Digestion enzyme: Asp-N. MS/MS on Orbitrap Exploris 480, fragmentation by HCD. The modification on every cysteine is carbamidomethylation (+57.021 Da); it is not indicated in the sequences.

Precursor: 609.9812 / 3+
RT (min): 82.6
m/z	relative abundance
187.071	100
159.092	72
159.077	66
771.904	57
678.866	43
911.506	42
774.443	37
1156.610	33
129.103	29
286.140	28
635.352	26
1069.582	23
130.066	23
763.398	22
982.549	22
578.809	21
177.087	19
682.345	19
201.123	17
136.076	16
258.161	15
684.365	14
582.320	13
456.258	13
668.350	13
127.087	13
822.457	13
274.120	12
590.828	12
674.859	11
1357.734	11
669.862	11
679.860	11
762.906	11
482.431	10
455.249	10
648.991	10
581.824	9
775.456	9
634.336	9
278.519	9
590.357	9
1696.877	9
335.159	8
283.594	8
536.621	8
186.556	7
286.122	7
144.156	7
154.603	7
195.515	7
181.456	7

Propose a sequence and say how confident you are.
DAVWSLSSAHGRLLSASA [secure]

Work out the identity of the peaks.
159.077: a2+, 159.092: W immonium, 177.087: y2+, 187.071: b2+, 201.123: int(SL), 274.120: int(WS), 286.140: b3+, 335.159: y4+, 456.258: y9++, 578.809: y12++, 635.352: y13++, 669.862: y14-H2O++, 678.866: y14++, 682.345: b13-NH3++, 762.906: y15-H2O++, 763.398: y15-NH3++, 771.904: y15++, 774.443: y8+, 911.506: y9+, 982.549: y10+, 1069.582: y11+, 1156.610: y12+

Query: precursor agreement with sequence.
The calculated m/z equals 609.9831; accordingly, the error equals -3.1 ppm.

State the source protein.
Striatin-3 (LOC113497250, A0A7E5VW16), residues 483 to 500.